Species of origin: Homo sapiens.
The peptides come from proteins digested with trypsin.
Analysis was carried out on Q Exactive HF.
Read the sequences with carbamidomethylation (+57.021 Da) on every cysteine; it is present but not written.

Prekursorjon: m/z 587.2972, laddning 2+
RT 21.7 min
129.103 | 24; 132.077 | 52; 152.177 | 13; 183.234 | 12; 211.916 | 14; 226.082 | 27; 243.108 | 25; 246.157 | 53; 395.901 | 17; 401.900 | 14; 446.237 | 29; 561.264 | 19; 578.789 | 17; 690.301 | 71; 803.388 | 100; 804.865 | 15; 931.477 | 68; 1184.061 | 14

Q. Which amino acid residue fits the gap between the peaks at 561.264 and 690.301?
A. They sit 129.037 apart, and that matches glutamate (E) (residue mass 129.043).

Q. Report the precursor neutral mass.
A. Using (m/z − 1.00728) × 2, the mass is 1172.580 Da.

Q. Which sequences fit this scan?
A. NQKLEDAEAR
Certainty: 0.99

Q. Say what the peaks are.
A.
* 803.388 = y7
* 690.301 = y6
* 931.477 = y8
* 246.157 = y2
* 446.237 = y4
* 226.082 = b2-NH3
* 243.108 = b2
* 561.264 = y5
* 578.789 = precursor-NH3 2+

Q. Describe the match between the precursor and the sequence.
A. The m/z calculates to 587.2966, so the error is +1.1 ppm.

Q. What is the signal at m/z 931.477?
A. At m/z 931.477: y8, corresponding to the last 8 residues (KLEDAEAR), charge 1+.

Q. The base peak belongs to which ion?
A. At m/z 803.388: y7, corresponding to the last 7 residues (LEDAEAR), charge 1+.

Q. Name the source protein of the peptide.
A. Mitochondrial ribosome and complex I assembly factor AltMIEF1 (MIEF1, L0R8F8), residues 42 to 51.